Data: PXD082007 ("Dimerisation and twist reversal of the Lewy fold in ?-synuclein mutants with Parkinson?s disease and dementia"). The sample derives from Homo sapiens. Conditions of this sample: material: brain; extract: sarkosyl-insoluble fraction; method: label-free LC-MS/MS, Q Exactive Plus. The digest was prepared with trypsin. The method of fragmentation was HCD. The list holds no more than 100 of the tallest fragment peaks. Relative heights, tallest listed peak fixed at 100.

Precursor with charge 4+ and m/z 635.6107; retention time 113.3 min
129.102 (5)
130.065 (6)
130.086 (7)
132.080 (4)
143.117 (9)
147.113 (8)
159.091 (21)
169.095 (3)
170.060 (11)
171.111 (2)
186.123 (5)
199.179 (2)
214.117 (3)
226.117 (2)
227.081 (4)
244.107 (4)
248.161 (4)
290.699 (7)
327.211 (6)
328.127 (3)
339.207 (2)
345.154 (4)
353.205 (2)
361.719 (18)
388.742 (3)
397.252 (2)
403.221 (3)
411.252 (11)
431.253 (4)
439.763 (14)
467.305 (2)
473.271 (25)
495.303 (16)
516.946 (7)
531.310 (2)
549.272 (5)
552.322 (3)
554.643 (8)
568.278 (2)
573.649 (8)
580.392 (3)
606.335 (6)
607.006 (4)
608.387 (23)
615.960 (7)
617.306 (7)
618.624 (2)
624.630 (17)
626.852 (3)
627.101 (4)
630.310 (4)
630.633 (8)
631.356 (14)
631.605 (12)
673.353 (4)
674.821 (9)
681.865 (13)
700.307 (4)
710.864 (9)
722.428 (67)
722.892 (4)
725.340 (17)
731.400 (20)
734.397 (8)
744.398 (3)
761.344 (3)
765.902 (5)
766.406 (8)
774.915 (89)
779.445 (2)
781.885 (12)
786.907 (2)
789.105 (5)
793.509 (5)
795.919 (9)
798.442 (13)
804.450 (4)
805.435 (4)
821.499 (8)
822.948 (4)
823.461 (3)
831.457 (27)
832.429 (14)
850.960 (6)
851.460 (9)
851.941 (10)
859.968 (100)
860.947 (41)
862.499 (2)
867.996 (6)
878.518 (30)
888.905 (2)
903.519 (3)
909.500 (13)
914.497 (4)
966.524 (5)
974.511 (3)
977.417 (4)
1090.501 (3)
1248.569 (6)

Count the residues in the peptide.
Length: 25 residues.

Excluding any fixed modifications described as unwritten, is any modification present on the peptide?
No modification to report.

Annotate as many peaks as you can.
147.113,y1 +K
606.335,y5
734.397,y6 +Q
805.435,y7 +A
403.221,y7++
681.865,y13++
731.400,y14++ +V
774.915,y15++ +S
516.946,y15+++
831.457,y16++ +L
554.643,y16+++
859.968,y17++ +G
573.649,y17+++
909.500,y18++ +V
966.524,y19++ +N
171.111,b2 +GI
327.211,b3 +R
495.303,b5 +PA
608.387,b6 +I
722.428,b7 +N
361.719,b7++
821.499,b8 +V
411.252,b8++
878.518,b9 +G
439.763,b9++
867.996,b18++
903.519,b19++ +A
798.442,b24+++
129.102,y1-H2O
130.086,y1-NH3
673.353,y13-NH3++
722.892,y14-NH3++
766.406,y15-NH3++
822.948,y16-NH3++
850.960,y17-H2O++
851.460,y17-NH3++
353.205,b7-NH3++
431.253,b9-NH3++
531.310,b11-NH3++
143.117,a2
467.305,a5
580.392,a6
631.356,precursor-NH3++++
169.095,int PA
186.123,int NV-CO
214.117,int NV
631.605,precursor-NH3++++ 13C

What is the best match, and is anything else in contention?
{"GIRPAINVGLSVSRVGSAAQTRAMK": "high, 99%"}
Probable second peptide in the scan: WGTLTDC(cam)VVMRDPQTK, charge 3, m/z 636.31; its peaks: b2 244.107, y2 248.161, b3 345.154, y4 473.271, y6 744.398, y8 974.511